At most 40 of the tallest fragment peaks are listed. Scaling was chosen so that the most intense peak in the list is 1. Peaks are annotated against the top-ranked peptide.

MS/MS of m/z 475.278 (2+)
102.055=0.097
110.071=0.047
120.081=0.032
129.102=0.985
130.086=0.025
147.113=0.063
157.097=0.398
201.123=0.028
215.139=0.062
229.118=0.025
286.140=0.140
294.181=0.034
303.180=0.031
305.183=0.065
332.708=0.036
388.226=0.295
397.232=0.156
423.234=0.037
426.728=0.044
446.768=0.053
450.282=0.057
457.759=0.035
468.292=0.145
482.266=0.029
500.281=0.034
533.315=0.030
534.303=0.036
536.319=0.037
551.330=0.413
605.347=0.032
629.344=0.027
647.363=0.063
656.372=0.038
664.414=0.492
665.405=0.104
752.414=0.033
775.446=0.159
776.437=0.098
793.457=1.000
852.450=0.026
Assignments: y1 +K = 147.11 | y2 +F = 294.18 | y3 +R = 450.28 | y4 +T = 551.33 | y5 +I = 664.41 | y5 2+ = 332.71 | y6 +E = 793.46 | y6 2+ = 397.23 | y7 2+ +V = 446.77 | b2 +GV = 157.10 | b3 +E = 286.14 | b6 +ITR = 656.37 | y1-NH3 = 130.09 | y4-H2O = 533.32 | y4-NH3 = 534.30 | y6-H2O = 775.45 | y6-NH3 = 776.44 | y6-H2O 2+ = 388.23 | b5-H2O = 482.27 | a2 = 129.10 | int(VE-CO) = 201.12 | int(IT) = 215.14 | int(VE) = 229.12 | int(EITR) = 500.28 | imm. E = 102.06 | imm. F = 120.08
Plausible peptides: {"GVEITRFK": "high"}
Modifications: none | Chemical formula: C43H72N12O12 | Share of listed intensity explained: 87% | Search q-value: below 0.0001 | Source protein: DNA gyrase subunit B (gyrB, B2URM5) | Species: Akkermansia muciniphila | Observed mass: 948.541 Da | Order taken from the database: none

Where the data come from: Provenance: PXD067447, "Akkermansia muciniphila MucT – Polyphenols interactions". Species of origin: Akkermansia muciniphila ATCC BAA-835. Experimental condition: strain: MucT (ATCC BAA-835); material: cells; medium: basal medium; treatment: vehicle control; time: 12 h. Digest: trypsin. Fragmentation was carried out by HCD, with Orbitrap Exploris 480 as the instrument.